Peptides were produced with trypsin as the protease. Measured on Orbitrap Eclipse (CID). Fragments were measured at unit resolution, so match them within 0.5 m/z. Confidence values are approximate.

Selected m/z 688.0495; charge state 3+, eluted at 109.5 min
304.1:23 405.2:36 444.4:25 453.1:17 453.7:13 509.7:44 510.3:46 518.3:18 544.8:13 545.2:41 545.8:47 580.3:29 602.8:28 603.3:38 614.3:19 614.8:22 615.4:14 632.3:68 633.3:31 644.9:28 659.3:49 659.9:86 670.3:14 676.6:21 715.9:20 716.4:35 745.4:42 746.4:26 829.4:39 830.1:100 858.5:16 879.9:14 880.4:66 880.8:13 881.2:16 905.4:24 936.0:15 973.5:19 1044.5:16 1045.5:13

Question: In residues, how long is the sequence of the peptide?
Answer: 15 residues long.

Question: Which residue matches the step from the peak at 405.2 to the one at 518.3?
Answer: The difference is 113.1, which corresponds to leucine or isoleucine (L/I), residue mass 113.1.

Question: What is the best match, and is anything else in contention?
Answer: [+304.2071]-QEETLLADILNLTER
Match confidence: confident, 99%
Competing matches: none

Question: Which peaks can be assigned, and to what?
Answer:
- 632.3: y5
- 880.4: b13^2+
- 659.3: b9^2+
- 545.8: b7^2+
- 745.4: y6
- 829.4: b12^2+
- 603.3: b8^2+
- 405.2: y3
- 716.4: b10^2+
- 633.3: y5 13C
- 746.4: y6 13C
- 905.4: b5
- 304.1: y2
- 614.3: y5-H2O
- 973.5: y8
- 518.3: y4
- 1044.5: y9
- 858.5: y7
- 1045.5: y9 13C

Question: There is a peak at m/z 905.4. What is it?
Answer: The peak at m/z 905.4 is the ion b5, which here means the first 5 residues (QEETL), charge 1+.

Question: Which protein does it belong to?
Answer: Regulatory protein (KY5_0675, A0A291Q2E2), residues 41 to 55.